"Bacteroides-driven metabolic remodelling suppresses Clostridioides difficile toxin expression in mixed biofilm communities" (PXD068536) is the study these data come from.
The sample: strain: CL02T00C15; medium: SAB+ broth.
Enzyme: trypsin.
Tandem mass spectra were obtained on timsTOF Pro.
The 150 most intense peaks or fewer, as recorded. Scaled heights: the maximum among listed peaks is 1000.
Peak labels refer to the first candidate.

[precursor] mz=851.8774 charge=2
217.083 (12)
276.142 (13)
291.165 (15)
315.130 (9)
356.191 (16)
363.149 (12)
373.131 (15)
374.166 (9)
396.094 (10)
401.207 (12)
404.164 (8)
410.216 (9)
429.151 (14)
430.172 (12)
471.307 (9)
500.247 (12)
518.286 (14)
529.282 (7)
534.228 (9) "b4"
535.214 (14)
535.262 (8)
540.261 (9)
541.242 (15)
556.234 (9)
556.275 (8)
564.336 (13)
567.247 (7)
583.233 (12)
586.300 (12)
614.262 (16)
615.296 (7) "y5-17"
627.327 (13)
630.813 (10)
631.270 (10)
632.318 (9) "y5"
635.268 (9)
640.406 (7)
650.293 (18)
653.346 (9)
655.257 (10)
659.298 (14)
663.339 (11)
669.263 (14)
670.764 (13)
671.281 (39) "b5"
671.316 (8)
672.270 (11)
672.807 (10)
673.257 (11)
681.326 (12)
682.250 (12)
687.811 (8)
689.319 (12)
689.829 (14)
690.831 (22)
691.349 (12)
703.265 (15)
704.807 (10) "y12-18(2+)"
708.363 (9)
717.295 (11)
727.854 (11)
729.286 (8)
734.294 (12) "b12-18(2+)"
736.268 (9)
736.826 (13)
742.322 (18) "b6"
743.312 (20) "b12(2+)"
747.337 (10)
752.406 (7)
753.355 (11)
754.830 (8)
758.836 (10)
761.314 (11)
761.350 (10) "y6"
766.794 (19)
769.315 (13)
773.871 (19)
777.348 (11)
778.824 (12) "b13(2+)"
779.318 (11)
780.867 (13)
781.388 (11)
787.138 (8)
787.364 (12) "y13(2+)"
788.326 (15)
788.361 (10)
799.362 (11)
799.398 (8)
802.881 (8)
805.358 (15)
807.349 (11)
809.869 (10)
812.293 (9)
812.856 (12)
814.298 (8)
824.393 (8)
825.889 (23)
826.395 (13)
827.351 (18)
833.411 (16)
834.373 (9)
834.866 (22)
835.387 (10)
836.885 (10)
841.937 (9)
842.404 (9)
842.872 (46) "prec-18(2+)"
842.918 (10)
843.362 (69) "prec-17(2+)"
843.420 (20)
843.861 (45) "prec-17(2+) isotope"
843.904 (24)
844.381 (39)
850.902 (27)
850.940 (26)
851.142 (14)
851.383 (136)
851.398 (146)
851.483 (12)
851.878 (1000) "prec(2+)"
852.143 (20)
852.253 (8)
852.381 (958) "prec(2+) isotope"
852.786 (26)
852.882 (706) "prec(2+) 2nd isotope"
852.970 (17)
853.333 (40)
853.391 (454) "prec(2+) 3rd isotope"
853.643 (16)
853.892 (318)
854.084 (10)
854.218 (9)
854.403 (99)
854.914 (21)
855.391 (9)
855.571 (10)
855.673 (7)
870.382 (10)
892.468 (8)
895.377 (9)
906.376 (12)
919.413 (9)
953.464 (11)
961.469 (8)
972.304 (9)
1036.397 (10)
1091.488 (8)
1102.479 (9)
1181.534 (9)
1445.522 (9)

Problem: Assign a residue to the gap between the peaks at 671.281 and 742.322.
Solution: Gap of 71.041 observed, consistent with residue mass 71.037 for alanine (A).

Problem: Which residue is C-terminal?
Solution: That is lysine (K).

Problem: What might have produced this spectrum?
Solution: EFQEHAAEEYNHAK
Confidence: 0.98

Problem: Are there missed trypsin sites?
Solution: There are none.